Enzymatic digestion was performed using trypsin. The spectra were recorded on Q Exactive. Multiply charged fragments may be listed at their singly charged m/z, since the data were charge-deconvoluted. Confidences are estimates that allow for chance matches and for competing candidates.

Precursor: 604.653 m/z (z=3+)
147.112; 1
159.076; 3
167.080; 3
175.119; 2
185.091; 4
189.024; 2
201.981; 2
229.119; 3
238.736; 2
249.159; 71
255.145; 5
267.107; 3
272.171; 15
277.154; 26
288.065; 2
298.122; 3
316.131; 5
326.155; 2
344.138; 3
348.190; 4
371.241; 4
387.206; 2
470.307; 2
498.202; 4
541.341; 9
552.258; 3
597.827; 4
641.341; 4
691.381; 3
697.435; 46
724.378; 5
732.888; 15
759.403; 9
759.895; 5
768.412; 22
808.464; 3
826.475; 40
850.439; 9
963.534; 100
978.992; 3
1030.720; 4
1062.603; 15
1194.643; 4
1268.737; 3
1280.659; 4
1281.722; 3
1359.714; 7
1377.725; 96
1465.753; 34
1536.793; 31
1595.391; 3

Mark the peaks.
175.119 → y1
272.171 → y2
371.241 → y3
470.307 → y4
541.341 → y5
697.435 → y7
826.475 → y8
963.534 → y9
1062.603 → y10
1280.659 → y12
1377.725 → y13
732.888 → y14 2+
768.412 → y15 2+
277.154 → b2
348.190 → b3
255.145 → y2-NH3
808.464 → y8-H2O
1359.714 → y13-H2O
724.378 → y14-NH3 2+
759.403 → y15-H2O 2+
759.895 → y15-NH3 2+
249.159 → a2
159.076 → int. AS
167.080 → int. SP-H2O
185.091 → int. SP
267.107 → int. HE
298.122 → int. PSM-H2O
316.131 → int. PSM
552.258 → int. PSMVH

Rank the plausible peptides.
LYASPSMVHEGVAVVPR [99%]

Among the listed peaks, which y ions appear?
y1, y2, y3, y4, y5, y7, y8, y9, y10, y12, y13, y14 and y15.